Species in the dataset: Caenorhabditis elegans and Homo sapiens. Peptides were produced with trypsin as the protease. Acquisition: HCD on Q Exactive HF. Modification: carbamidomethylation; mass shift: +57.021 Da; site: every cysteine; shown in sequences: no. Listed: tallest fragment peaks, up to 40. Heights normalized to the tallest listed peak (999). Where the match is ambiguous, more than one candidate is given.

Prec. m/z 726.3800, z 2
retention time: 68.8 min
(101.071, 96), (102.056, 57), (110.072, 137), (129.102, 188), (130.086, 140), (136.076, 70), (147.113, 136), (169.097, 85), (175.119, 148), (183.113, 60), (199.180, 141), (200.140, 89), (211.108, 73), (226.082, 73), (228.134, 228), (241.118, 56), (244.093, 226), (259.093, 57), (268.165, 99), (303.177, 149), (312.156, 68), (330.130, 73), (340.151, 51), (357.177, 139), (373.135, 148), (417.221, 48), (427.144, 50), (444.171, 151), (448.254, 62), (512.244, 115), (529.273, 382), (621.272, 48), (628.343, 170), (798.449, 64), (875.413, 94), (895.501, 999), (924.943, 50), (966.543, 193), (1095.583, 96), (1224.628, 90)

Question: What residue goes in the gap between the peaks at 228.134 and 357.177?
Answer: The spacing comes out at 129.043. That corresponds to glutamate (E), residue mass 129.043.

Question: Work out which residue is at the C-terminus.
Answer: Arginine (R)

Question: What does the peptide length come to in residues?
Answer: Number of residues: 13.

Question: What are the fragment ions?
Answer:
* 175.12 = y(1) +R
* 303.18 = y(2) +Q
* 529.27 = y(4) +PE
* 628.34 = y(5) +V
* 798.45 = y(7) +AV
* 895.50 = y(8) +P
* 448.25 = y(8)^2
* 966.54 = y(9) +A
* 1095.58 = y(10) +E
* 1224.63 = y(11) +E
* 228.13 = b(2) +IN
* 357.18 = b(3) +E
* 512.24 = y(4)-NH3
* 211.11 = b(2)-NH3
* 340.15 = b(3)-NH3
* 200.14 = a(2)
* 169.10 = int AP
* 226.08 = int NE-H2O
* 244.09 = int NE
* 259.09 = int EE
* 268.17 = int PAV
* 330.13 = int EEA
* 373.14 = int NEE
* 444.17 = int NEEA
* 101.07 = imm(Q)
* 102.06 = imm(E)

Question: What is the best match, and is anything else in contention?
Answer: INEEAPAVVPEQR, 0.99

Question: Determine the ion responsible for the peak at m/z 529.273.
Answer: m/z 529.273 represents y(4), namely the last 4 residues (PEQR), charge 1+.